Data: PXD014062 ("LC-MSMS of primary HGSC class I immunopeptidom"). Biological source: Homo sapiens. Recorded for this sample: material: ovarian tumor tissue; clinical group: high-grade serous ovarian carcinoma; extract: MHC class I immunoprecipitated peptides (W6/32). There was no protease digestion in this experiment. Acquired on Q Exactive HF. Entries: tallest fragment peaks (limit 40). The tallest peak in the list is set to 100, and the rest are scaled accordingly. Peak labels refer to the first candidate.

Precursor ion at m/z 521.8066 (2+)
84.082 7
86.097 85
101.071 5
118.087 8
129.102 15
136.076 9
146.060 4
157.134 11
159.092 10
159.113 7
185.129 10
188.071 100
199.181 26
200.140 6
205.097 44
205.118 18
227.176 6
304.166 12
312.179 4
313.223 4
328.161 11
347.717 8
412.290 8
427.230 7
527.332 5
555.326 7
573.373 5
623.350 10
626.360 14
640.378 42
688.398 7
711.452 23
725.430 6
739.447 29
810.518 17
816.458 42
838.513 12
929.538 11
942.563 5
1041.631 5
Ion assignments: immonium L/I at 86.10, y(1) at 205.10, b(6) at 640.38, b(7) at 739.45, a(7) at 711.45, a(8) at 810.52, y(2) at 304.17, b(8) at 838.51, internal VNN at 328.16, a(2) at 157.13, b(6)-NH3 at 623.35, b(2) at 185.13, immonium W at 159.09, b(4) at 412.29, internal VNNV at 427.23, immonium K-NH3 at 84.08, internal AK at 200.14, b(3) at 313.22, b(6)-NH3++ at 312.18
Rank 1: IAKVNNVVW
How sure: 0.99
Could also be: none in contention
Modified residues: none; Monoisotopic mass: 1041.5971 Da; Precursor error: +1.5 ppm; Cleavages seen: 6 of 8; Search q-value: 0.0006; Protein: Threonine--tRNA ligase 1, cytoplasmic (TARS1, P26639); Observed mass: 1041.599 Da; Order taken from the database: I1-A2